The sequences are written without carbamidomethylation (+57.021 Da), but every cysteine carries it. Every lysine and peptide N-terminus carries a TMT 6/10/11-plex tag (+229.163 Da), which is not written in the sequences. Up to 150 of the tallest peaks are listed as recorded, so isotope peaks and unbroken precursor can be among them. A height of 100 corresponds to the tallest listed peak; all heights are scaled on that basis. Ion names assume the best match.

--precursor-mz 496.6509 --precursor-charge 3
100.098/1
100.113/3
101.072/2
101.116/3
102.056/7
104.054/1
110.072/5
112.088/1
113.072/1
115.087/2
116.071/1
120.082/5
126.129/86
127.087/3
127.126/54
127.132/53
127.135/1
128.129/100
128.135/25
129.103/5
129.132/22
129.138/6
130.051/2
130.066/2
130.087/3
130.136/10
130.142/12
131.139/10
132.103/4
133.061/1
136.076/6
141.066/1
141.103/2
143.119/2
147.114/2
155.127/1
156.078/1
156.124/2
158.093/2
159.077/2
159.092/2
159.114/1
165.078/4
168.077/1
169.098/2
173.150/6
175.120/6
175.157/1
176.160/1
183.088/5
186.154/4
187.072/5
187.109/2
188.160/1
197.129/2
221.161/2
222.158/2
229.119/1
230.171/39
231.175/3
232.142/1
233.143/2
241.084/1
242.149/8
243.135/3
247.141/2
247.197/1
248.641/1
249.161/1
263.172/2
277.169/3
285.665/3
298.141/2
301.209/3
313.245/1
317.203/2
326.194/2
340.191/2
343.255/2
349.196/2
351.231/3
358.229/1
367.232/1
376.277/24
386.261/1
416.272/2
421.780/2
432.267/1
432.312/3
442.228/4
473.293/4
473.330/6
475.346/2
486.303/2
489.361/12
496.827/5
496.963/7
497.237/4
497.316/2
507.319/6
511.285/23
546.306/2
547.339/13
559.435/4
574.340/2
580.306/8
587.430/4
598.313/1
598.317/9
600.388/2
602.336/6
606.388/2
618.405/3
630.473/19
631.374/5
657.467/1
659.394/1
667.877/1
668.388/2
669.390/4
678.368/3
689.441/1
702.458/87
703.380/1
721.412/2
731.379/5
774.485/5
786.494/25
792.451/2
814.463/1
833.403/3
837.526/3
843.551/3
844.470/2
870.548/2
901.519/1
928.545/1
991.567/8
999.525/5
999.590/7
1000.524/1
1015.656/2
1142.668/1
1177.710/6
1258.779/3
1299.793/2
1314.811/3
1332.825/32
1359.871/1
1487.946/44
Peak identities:
376.28: y1+
489.36: y2+
618.41: y3+
689.44: y4+
786.49: y5+
901.52: y6+
587.43: b1+
702.46: b2+
870.55: b4+
999.59: b5+
600.39: y3-H2O+
559.44: a1+
1487.95: prec+
298.14: int(PAE)
102.06: imm(E)
230.17: tag ion
126.13: reporter ion
127.13: reporter ion
127.13: reporter ion
127.14: reporter ion
128.13: reporter ion
128.14: reporter ion
129.13: reporter ion
129.14: reporter ion
130.14: reporter ion
130.14: reporter ion
131.14: reporter ion
231.18: tag ion iso1
ID: KDPAELK (confidence 0.95)
Theoretical neutral mass: 1486.9328 Da
Backbone bonds with an ion: 6 of 6
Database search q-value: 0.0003
Source protein: Glyceraldehyde-3-phosphate dehydrogenase (gapA, Q0K700)
Protein's organism: Cupriavidus necator
Specificity: one end was not made by the enzyme

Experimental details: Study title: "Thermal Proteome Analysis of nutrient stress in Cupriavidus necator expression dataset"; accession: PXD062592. Source organism: Cupriavidus necator H16. Conditions of this sample: strain: H16; material: cells. Proteolysis: trypsin. The instrument was Q Exactive. Where isotope peaks gave a fragment's charge, it was converted to its singly charged m/z.